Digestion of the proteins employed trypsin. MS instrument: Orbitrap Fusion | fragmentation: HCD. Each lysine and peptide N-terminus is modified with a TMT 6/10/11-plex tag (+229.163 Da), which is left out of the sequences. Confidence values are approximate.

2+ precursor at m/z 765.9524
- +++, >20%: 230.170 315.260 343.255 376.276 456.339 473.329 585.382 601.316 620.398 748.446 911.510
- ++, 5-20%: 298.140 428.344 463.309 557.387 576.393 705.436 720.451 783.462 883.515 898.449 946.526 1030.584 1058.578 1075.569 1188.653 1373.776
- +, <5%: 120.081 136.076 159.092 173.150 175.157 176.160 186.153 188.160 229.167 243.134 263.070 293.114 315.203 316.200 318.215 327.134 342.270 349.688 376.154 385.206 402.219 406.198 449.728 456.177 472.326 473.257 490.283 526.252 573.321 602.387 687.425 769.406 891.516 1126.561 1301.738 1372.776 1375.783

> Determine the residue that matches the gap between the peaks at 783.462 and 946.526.
It works out to 163.064, which fits tyrosine (Y) (residue mass 163.063).

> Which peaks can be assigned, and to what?
473.329 (y(2)+) | 230.170 (whole tag) | 585.382 (b(3)+) | 343.255 (b(1)+) | 748.446 (b(4)+) | 911.510 (b(5)+) | 620.398 (y(3)+) | 456.339 (b(2)+) | 376.276 (y(1)+) | 315.260 (a(1)+) | 1058.578 (b(6)+) | 783.462 (y(4)+) | 883.515 (a(5)+) | 946.526 (y(5)+) | 720.451 (a(4)+) | 557.387 (a(3)+) | 1030.584 (a(6)+) | 1075.569 (y(6)+) | 1188.653 (y(7)+) | 428.344 (a(2)+) | 406.198 (LEY internal) | 136.076 (Y immonium) | 243.134 (LE internal) | 120.081 (F immonium) | 293.114 (EY internal) | 602.387 (y(3)-H2O+) | 327.134 (YY internal) | 456.177 (EYY internal)

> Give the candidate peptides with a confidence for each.
LLEYYFPK
Match confidence: high, 99%

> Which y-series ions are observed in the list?
y1, y2, y3, y4, y5, y6 and y7.

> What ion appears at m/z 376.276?
m/z 376.276 is due to y(1)+, that is, the last residue (K), charge 1+.